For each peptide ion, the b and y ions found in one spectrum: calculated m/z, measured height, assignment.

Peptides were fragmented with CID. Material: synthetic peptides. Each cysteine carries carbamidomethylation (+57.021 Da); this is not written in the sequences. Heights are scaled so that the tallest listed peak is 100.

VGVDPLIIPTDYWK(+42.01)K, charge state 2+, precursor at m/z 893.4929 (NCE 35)
317.218	1	y2
371.193	7	b4
503.298	2	y3
581.329	6	b6
666.361	8	y4
694.413	36	b7
708.400	27	y11++
765.914	3	y12++
807.497	47	b8
882.436	1	y6
979.488	100	y7
1092.572	75	y8
1120.625	3	b11
1205.656	13	y9
1283.688	1	b12
1318.741	2	y10
1415.793	23	y11
1469.767	1	b13
1530.820	2	y12
1639.873	2	b14

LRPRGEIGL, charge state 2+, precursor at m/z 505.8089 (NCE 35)
189.123	4	y2
262.177	2	b4++
270.192	7	b2
290.688	2	b5++
355.209	20	b6++
411.751	4	b7++
440.262	6	b8++
449.267	100	y8++
488.271	2	y5
523.346	2	b4
741.425	31	y7

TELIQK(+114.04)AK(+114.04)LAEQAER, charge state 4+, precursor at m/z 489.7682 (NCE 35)
175.119	2	y1
231.098	15	b2
252.132	1	y4++
304.162	5	y2
316.654	1	y5++
344.182	8	b3
352.172	2	y6++
375.199	16	y3
408.714	4	y7++
414.235	3	b6++
442.258	3	b10+++
449.753	2	b7++
457.266	9	b4
457.916	15	y10+++
500.602	7	y11+++
503.257	11	y4
527.958	6	b12+++
529.783	18	y8++
538.297	17	y12+++
551.637	1	b13+++
565.302	19	y9++
570.822	16	b8++
575.992	100	y13+++
585.324	4	b5
594.651	2	b14+++
619.006	4	y14+++
627.364	5	b9++
632.300	6	y5
662.883	3	b10++
686.371	10	y10++
703.337	5	y6
727.404	2	b11++
750.400	3	y11++
806.942	1	y12++
816.421	2	y7

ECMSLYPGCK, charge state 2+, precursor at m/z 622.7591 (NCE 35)
290.081	5	b2
307.143	6	y2
364.165	4	y3
421.121	2	b3
461.218	100	y4
478.222	6	y8++
508.153	2	b4
558.238	4	y9++
737.365	9	y6
784.300	11	b6
824.397	15	y7
955.438	12	y8
1098.405	4	b9
1115.468	1	y9

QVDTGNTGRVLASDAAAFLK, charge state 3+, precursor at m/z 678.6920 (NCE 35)
228.134	3	b2
260.197	3	y2
407.265	4	y3
411.721	1	y8++
447.240	4	y9++
478.302	7	y4
514.760	4	b10++
549.340	10	y5
553.316	3	y11++
571.302	6	b11++
606.820	7	b12++
620.377	16	y6
650.336	4	b13++
659.878	9	y13++
707.850	1	b14++
710.401	10	y14++
735.404	13	y7
767.423	6	y15++
778.887	3	b16++
795.934	19	y16++
814.405	3	b17++
822.436	33	y8
846.457	24	y17++
893.473	40	y9
903.971	100	y18++
944.482	3	b19++
953.505	3	y19++
1006.557	6	y10
1105.625	1	y11

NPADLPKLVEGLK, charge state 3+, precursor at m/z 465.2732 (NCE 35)
147.113	5	y1
260.197	2	y2
317.218	18	y3
329.710	4	y6++
368.703	51	b7++
398.167	13	b4
425.245	15	b8++
442.284	2	y8++
446.261	100	y4
474.779	2	b9++
498.826	1	y9++
511.251	20	b5
539.301	6	b10++
545.329	78	y5
556.340	14	y10++
567.811	11	b11++
591.858	3	y11++
624.353	9	b12++
640.385	20	y12++
658.413	73	y6
736.399	8	b7
849.483	3	b8

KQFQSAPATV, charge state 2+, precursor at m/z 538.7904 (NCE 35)
219.134	14	y2
257.161	1	b2
387.224	89	y4
394.208	1	b7++
404.229	5	b3
429.727	2	b8++
458.261	16	y5
480.251	100	b9++
545.293	3	y6
619.320	10	b5
673.352	6	y7
690.357	100	b6
787.410	1	b7
820.420	4	y8
858.447	26	b8
959.495	7	b9

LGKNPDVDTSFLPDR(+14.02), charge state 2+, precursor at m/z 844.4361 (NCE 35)
299.208	5	b3
401.214	16	y3
413.251	39	b4
510.303	2	b5
514.298	10	y4
625.330	9	b6
638.314	3	y11++
661.367	7	y5
695.336	5	y12++
724.399	13	b7
748.399	10	y6
750.372	3	b14++
759.383	30	y13++
787.894	10	y14++
849.446	8	y7
940.473	3	b9
964.473	28	y8
1027.505	3	b10
1063.542	20	y9
1174.574	7	b11
1178.569	5	y10
1275.622	100	y11
1287.658	17	b12
1389.664	27	y12
1499.738	8	b14